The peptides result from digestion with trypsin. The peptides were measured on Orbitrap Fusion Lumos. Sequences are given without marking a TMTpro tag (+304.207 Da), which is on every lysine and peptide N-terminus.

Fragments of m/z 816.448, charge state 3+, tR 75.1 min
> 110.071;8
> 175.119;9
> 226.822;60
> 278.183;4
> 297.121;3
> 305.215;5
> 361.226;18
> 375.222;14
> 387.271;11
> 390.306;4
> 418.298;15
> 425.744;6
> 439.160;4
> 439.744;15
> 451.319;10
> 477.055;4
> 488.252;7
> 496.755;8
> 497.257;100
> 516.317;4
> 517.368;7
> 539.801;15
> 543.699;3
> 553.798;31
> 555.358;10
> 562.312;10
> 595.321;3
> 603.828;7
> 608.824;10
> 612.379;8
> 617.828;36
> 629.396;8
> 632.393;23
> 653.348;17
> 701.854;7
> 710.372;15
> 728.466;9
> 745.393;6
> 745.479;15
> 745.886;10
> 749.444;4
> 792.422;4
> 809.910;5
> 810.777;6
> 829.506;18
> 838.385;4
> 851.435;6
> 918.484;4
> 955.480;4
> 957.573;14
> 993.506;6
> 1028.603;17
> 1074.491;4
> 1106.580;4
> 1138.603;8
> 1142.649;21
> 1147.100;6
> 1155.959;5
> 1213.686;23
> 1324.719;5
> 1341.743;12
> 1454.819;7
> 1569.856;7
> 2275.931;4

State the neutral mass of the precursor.
2446.322 Da, the result of (m/z minus 1.00728) times 3.

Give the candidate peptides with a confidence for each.
LHGHEDLQANAQTVLEVLR
Confidence: very strong
Alternative assignments: nothing close

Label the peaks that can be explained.
497.26: b6 2+, 617.83: b8 2+, 553.80: b7 2+, 1213.69: y11, 1142.65: y10, 829.51: y7, 653.35: b9 2+, 1028.60: y9, 710.37: b10 2+, 439.74: b5 2+, 418.30: b1, 957.57: y8, 375.22: b4 2+, 1341.74: y12, 387.27: y3, 555.36: b2, 745.89: b11 2+, 608.82: b8-H2O 2+, 175.12: y1, 728.47: y6, 110.07: Imm-H, 612.38: b3, 629.40: y5, 488.25: b6-H2O 2+, 1454.82: y13, 1569.86: y14, 701.85: b10-NH3 2+, 993.51: b6, 810.78: parent-NH3 3+, 851.44: b13-H2O 2+, 305.22: whole tag, 1324.72: y12-NH3, 809.91: b12 2+, 439.16: int GHED, 1106.58: b7, 278.18: b2 2+, 516.32: y4, 749.44: b4, 918.48: y16 2+, 390.31: a1